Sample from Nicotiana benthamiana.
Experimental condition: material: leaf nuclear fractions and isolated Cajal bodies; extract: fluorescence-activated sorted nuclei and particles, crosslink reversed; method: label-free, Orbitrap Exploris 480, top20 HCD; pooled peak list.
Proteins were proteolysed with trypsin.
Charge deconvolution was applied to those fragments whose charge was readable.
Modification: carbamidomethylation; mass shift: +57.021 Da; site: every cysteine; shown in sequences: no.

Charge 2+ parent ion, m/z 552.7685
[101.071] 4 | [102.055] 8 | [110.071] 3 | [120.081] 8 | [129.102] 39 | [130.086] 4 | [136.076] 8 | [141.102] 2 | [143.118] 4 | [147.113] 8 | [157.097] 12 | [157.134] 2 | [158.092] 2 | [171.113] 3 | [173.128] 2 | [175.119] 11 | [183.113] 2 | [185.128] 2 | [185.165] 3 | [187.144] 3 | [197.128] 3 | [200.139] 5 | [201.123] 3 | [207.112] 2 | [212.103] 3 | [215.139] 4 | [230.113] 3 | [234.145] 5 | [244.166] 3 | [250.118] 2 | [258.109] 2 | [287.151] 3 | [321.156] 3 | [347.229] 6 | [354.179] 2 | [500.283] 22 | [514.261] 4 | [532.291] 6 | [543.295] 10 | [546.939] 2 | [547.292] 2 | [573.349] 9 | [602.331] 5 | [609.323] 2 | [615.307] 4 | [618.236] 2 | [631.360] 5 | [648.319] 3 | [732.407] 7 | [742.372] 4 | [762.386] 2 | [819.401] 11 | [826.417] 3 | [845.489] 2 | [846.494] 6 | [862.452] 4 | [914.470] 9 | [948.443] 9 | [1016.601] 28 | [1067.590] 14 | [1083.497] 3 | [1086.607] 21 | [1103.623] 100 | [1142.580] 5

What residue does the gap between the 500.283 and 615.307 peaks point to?
The separation is 115.024, consistent with aspartate (D) at residue mass 115.027.

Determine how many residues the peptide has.
Residues: 11.

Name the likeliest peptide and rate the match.
GVEGFDPNAAK (99%)

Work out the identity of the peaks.
147.113 (y1), 500.283 (y5), 615.307 (y6), 819.401 (y8), 948.443 (y9), 157.097 (b2), 130.086 (y1-NH3), 200.139 (y2-H2O), 201.123 (y2-NH3), 129.102 (a2), 354.179 (internal-PNAA), 102.055 (imm E), 120.081 (imm F)

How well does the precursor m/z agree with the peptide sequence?
The mass error is -2.1 ppm, as the calculated m/z is 552.7696.